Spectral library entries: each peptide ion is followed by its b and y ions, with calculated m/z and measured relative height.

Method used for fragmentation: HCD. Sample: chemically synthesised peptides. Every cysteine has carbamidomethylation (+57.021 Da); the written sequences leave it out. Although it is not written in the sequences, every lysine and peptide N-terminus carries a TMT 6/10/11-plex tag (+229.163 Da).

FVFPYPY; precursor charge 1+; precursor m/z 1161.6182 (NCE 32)
623.375; I=100 (b3)
476.307; I=82 (b2)
377.239; I=43 (b1)
883.492; I=32 (b5)
279.134; I=28 (y2)
720.428; I=10 (b4)
442.197; I=5 (y3)
686.318; I=5 (y5)
539.250; I=4 (y4)

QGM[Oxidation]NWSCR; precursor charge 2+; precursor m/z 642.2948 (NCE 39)
175.119; I=100 (y1)
358.229; I=81 (b1)
722.304; I=35 (y5)
415.250; I=31 (b2)
335.150; I=25 (y2)
676.329; I=24 (b4)
608.261; I=23 (y4)
422.182; I=18 (y3)
949.440; I=11 (b6)
562.286; I=9 (b3)
926.361; I=7 (y7)

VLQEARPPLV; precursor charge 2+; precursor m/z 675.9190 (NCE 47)
425.276; I=100 (y4)
329.239; I=74 (b1)
442.323; I=49 (b2)
328.223; I=42 (y3)
570.381; I=40 (b3)
699.424; I=35 (b4)
231.170; I=21 (y2)
652.414; I=19 (y6)
909.515; I=17 (y8)
770.461; I=14 (b5)
1022.599; I=9 (y9)
463.785; I=5 (b6 2+)
1023.615; I=4 (b7)
781.457; I=3 (y7)

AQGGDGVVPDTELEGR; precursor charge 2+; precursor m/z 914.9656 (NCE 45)
715.357; I=100 (b6)
232.140; I=94 (y2)
301.207; I=87 (b1)
658.336; I=75 (b5)
704.357; I=71 (y6)
814.426; I=57 (b7)
175.119; I=56 (y1)
429.266; I=41 (b2)
474.267; I=36 (y4)
913.494; I=17 (b8)
1171.595; I=15 (y11)
486.287; I=14 (b3)
916.437; I=13 (y8)
361.183; I=12 (y3)
543.309; I=11 (b4)
603.310; I=7 (y5)
819.384; I=4 (y7)
1015.505; I=3 (y9)
1125.574; I=3 (b10)

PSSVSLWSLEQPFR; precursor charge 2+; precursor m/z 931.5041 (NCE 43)
175.119; I=100 (y1)
501.287; I=76 (b3)
687.387; I=76 (b5)
419.240; I=66 (y3)
800.472; I=50 (b6)
547.299; I=49 (y4)
600.355; I=46 (b4)
414.255; I=45 (b2)
986.551; I=13 (b7)
1073.583; I=13 (b8)
789.425; I=11 (y6)
876.457; I=11 (y7)
322.187; I=9 (y2)
1062.537; I=9 (y8)
676.341; I=8 (y5)
1262.653; I=8 (y10)
1175.621; I=6 (y9)
327.223; I=4 (b1)
1361.721; I=4 (y11)
1186.667; I=3 (b9)
1315.710; I=3 (b10)
1448.753; I=3 (y12)
1535.785; I=2 (y13)

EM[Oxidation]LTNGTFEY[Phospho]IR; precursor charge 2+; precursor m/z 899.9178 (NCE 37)
965.413; I=100 (y7)
175.119; I=99 (y1)
359.213; I=92 (b1)
531.233; I=41 (y3)
1079.456; I=27 (y8)
807.344; I=20 (y5)
506.248; I=18 (b2)
1180.503; I=16 (y9)
288.203; I=13 (y2)
720.380; I=11 (b4)
908.391; I=11 (y6)
619.332; I=10 (b3)
1293.588; I=10 (y10)
660.275; I=7 (y4)
834.423; I=7 (b5)
992.492; I=6 (b7)

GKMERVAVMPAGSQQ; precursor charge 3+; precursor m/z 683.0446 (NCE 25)
730.928; I=100 (b9 2+)
147.076; I=93 (y1)
951.029; I=87 (b14 2+)
886.999; I=78 (b13 2+)
843.483; I=69 (b12 2+)
814.973; I=45 (b11 2+)
665.407; I=30 (b8 2+)
587.278; I=29 (y6)
275.135; I=17 (y2)
419.188; I=7 (y4)
718.319; I=7 (y7)
615.873; I=5 (b7 2+)
362.167; I=4 (y3)
530.820; I=4 (b5 2+)

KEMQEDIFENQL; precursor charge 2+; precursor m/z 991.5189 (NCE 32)
610.323; I=100 (b6 2+)
666.865; I=42 (b7 2+)
804.921; I=38 (b9 2+)
740.400; I=32 (b8 2+)
861.942; I=26 (b10 2+)
1219.639; I=24 (b6)
925.972; I=15 (b11 2+)
1332.723; I=10 (b7)
1479.792; I=6 (b8)
716.471; I=5 (b2)
1104.612; I=5 (b5)
587.428; I=4 (b1)
975.570; I=4 (b4)
1608.834; I=4 (b9)
260.160; I=3 (y2)
374.203; I=3 (y3)
847.511; I=3 (b3)
1722.877; I=2 (b10)
650.314; I=1 (y5)

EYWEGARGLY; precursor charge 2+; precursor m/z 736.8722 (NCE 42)
359.213; I=100 (b1)
522.276; I=94 (b2)
636.346; I=72 (y6)
708.355; I=69 (b3)
894.419; I=69 (b5)
837.398; I=64 (b4)
951.468; I=42 (y8)
1114.532; I=39 (y9)
965.457; I=37 (b6)
182.081; I=24 (y1)
765.389; I=20 (y7)
561.282; I=16 (b7 2+)
508.288; I=8 (y4)
295.165; I=6 (y2)

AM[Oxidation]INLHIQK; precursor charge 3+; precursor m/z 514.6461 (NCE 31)
504.334; I=100 (y2)
617.418; I=83 (y3)
788.454; I=49 (b5)
463.260; I=44 (b6 2+)
377.742; I=32 (y4 2+)
675.370; I=28 (b4)
376.276; I=26 (y1)
754.477; I=16 (y4)
519.802; I=8 (b7 2+)
448.243; I=6 (b2)
561.327; I=6 (b3)
434.284; I=5 (y5 2+)
583.831; I=4 (b8 2+)
925.513; I=4 (b6)
309.213; I=3 (y3 2+)
301.207; I=2 (b1)
491.306; I=2 (y6 2+)
867.561; I=2 (y5)
252.671; I=1 (y2 2+)
547.848; I=1 (y7 2+)
621.366; I=1 (y8 2+)

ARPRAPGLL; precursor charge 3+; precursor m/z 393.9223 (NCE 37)
468.290; I=100 (b7 2+)
132.102; I=83 (y1)
439.780; I=36 (b6 2+)
229.158; I=31 (b2 2+)
440.280; I=29 (y8 2+)
355.735; I=24 (b4 2+)
723.451; I=14 (y7)
245.186; I=10 (y2)
301.207; I=10 (b1)
391.253; I=10 (b5 2+)
399.260; I=5 (y4)
457.308; I=5 (b2)
524.833; I=5 (b8 2+)
554.361; I=2 (b3)

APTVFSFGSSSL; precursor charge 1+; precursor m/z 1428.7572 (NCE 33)
301.207; I=100 (b1)
598.376; I=95 (b4)
745.445; I=82 (b5)
832.477; I=68 (b6)
499.308; I=47 (b3)
979.545; I=32 (b7)
1123.599; I=23 (b9)
1036.567; I=22 (b8)
1210.631; I=19 (b10)
1128.557; I=15 (y11)
1297.663; I=13 (b11)
398.260; I=6 (b2)
597.288; I=6 (y6)
684.320; I=6 (y7)
831.388; I=6 (y8)

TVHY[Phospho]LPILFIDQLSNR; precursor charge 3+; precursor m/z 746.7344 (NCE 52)
430.286; I=100 (b2)
284.176; I=60 (b3 2+)
405.691; I=49 (b4 2+)
567.345; I=46 (b3)
331.218; I=40 (b1)
175.119; I=13 (y1)
617.337; I=10 (y5)
376.194; I=8 (y3)
462.233; I=6 (b5 2+)
810.375; I=5 (b4)
489.278; I=4 (y4)
732.363; I=3 (y6)
289.162; I=2 (y2)
845.448; I=1 (y7)
923.459; I=1 (b5)
992.516; I=1 (y8)
1105.600; I=1 (y9)

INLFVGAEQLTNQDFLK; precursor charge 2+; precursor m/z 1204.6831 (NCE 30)
816.518; I=100 (b5)
717.450; I=91 (b4)
636.428; I=83 (y3)
1592.848; I=81 (y12)
376.276; I=65 (y1)
570.381; I=53 (b3)
1094.604; I=42 (y7)
343.254; I=37 (b1)
1073.619; I=36 (b8)
1691.917; I=36 (y13)
1772.938; I=33 (b14)
457.297; I=32 (b2)
944.577; I=31 (b7)
1314.762; I=29 (b10)
1201.678; I=28 (b9)
873.540; I=26 (b6)
1335.747; I=26 (y9)
993.557; I=25 (y6)
1207.688; I=25 (y8)
1464.790; I=24 (y10)
489.360; I=23 (y2)
1838.985; I=23 (y14)
751.455; I=22 (y4)
879.514; I=16 (y5)
1415.810; I=15 (b11)
1535.827; I=15 (y11)
1529.853; I=9 (b12)
1657.911; I=7 (b13)
1920.006; I=7 (b15)
1952.069; I=5 (y15)
976.538; I=3 (y15 2+)
1033.560; I=2 (y16 2+)
846.462; I=1 (y13 2+)
919.996; I=1 (y14 2+)